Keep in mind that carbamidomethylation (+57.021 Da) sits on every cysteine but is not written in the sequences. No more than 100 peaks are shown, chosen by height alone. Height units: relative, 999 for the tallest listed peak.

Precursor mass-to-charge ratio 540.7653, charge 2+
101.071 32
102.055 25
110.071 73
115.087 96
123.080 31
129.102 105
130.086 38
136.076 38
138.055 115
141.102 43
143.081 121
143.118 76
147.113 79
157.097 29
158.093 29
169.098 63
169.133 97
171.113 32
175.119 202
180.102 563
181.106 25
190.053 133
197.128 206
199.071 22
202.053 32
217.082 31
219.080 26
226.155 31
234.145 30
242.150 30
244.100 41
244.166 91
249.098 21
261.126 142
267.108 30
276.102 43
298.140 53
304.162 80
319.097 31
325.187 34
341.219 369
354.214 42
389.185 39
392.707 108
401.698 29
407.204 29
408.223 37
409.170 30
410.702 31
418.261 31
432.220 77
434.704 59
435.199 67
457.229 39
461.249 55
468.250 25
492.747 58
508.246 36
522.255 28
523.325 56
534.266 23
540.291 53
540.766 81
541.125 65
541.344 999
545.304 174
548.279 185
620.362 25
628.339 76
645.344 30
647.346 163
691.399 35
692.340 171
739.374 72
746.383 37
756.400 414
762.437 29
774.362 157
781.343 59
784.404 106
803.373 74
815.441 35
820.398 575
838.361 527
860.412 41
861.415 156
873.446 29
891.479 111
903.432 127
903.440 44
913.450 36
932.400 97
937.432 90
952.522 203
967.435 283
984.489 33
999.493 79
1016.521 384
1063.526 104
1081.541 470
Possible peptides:
1. LM[+15.9949]QM[+15.9949]LQER (90%)
PTMs: oxidation on M2 and oxidation on M4
Molecular formula: C43H77N13O15S2
Precursor error: +5.3 ppm
Share of listed intensity explained: 27%
Bond coverage: 7 of 7
Observed mass: 1079.516 Da
What each peak is: y6 820.398, y6-CH4SO 756.400, y7 967.435, b2-CH4SO 197.128, y1 175.119, y4 545.304, y5 692.340, b2 261.126, y7-CH4SO 903.432, precursor²⁺ 540.766, y2 304.162, y3 432.220, y5-CH4SO 628.339, y6-NH3 803.373, b3 389.185, b3-CH4SO 325.187, Imm-Q 101.071, y6²⁺ 410.702, y1-NH3 158.093, y6-H2O²⁺ 401.698, Imm-E 102.055

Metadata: Taxon: Nicotiana benthamiana. The sample: material: leaf nuclear fractions and isolated Cajal bodies; extract: fluorescence-activated sorted nuclei and particles, crosslink reversed; method: label-free, Orbitrap Exploris 480, top20 HCD; pooled peak list. The protease used was trypsin. Fragment peaks have been charge-reduced to 1+ wherever their charge could be determined.